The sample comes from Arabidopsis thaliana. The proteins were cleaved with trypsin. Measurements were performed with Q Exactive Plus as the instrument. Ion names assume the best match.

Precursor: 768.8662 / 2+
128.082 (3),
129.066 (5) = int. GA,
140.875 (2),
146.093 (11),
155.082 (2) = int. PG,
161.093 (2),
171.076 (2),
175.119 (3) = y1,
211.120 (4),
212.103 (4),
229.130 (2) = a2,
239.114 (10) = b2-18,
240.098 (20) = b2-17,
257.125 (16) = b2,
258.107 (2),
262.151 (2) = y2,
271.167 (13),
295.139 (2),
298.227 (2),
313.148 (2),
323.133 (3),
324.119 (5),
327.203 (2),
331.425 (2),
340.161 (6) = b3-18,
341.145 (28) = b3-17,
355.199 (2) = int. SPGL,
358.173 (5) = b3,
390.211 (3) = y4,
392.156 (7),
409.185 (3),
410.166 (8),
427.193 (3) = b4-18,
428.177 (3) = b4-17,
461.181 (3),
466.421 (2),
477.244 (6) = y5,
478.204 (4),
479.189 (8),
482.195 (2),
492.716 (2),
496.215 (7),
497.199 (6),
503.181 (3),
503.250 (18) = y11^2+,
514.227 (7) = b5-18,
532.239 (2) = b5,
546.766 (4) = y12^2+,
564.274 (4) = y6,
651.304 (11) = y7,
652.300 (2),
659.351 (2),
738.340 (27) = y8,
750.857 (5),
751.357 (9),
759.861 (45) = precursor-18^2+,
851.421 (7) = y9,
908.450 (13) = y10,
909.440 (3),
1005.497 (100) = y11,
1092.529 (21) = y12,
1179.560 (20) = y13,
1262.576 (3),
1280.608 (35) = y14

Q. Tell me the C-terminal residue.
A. Arginine, written R.

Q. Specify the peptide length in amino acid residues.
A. Number of residues: 16.

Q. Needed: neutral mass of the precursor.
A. 1535.718 Da, from (m/z − 1.00728) × 2.

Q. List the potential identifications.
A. QQTSSPGLSSSSGASR - 99%

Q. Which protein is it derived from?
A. Flocculation FLO11-like protein (AXX17_At2g37080, A0A178VZ51), residues 159 to 174 (not unique: other genes encoding it, 2).